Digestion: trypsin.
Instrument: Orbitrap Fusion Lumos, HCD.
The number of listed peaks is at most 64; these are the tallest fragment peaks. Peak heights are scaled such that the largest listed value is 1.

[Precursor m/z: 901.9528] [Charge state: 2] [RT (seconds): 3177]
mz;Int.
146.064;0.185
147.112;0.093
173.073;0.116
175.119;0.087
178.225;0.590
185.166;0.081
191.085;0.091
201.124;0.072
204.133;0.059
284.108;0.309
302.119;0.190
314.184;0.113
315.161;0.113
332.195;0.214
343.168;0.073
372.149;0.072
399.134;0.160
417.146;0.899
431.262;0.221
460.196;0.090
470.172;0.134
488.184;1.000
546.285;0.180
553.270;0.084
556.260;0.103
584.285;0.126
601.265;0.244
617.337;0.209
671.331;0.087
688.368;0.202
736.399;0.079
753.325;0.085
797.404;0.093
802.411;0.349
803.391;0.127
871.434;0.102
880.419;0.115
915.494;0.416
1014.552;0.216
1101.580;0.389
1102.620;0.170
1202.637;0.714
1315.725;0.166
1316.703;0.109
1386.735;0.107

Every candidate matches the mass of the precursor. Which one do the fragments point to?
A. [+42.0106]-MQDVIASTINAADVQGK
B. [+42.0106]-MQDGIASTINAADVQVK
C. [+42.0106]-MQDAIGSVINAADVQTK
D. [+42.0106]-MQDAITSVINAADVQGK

Selected: D, [+42.0106]-MQDAITSVINAADVQGK.

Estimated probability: 0.99
Peak assignments:
ion	m/z
b4	488.18
b3	417.15
y12	1202.64
y9	915.49
y11	1101.58
y8	802.41
b2-H2O	284.11
b5	601.27
y4	431.26
y10	1014.55
y3	332.20
y6	617.34
y7	688.37
b2	302.12
a1	146.06
y5	546.29
y13	1315.73
b3-H2O	399.13
b4-H2O	470.17
y3-NH3	315.16
y3-H2O	314.18
y14	1386.74
y1	147.11
y7-NH3	671.33
int NAAD	372.15
y2	204.13